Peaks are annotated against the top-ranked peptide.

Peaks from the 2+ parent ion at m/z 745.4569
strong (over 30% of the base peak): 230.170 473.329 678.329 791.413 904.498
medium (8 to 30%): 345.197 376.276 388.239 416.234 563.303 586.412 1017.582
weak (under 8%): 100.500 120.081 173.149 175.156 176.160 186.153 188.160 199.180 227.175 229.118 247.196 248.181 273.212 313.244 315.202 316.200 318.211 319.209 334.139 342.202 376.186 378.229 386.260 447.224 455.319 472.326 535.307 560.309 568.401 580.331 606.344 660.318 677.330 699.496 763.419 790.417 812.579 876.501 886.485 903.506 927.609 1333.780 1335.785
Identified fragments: 376.28 is y1 +K(tmt), 473.33 is y2 +P, 586.41 is y3 +L, 699.50 is y4 +L, 812.58 is y5 +L, 927.61 is y6 +D, 345.20 is b1 +(tmt)-N(deam), 416.23 is b2 +A, 563.30 is b3 +F, 678.33 is b4 +D, 791.41 is b5 +L, 904.50 is b6 +L, 1017.58 is b7 +L, 455.32 is y2-H2O, 568.40 is y3-H2O, 660.32 is b4-H2O, 886.49 is b6-H2O, 388.24 is a2, 535.31 is a3, 763.42 is a5, 876.50 is a6, 199.18 is internal LL-CO, 227.18 is internal LL, 229.12 is internal DL, 334.14 is internal AFD, 342.20 is internal DLL, 376.19 is internal FDL, 447.22 is internal AFDL, 120.08 is imm F, 230.17 is tag ion
Best match: (tmt)-N(deam)AFDLLLPK(tmt)
Conf.: high, 99%
PTMs: a TMT 6/10/11-plex tag on the N-terminus, deamidation on N1 and a TMT 6/10/11-plex tag on K9
Chemical formula: C65[13C]8H118N12[15N]2O18
Error: +2.3 ppm
Share of listed intensity explained: 88%
Bonds covered: 8 of 8
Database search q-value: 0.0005
Species: Mus musculus
Measured neutral mass: 1488.899 Da
Residues whose order the peaks leave open: none

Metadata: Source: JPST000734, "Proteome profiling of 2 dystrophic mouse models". Source species: Mus musculus. Enzyme used for proteolysis: trypsin. Instrument and fragmentation method: Q Exactive, HCD.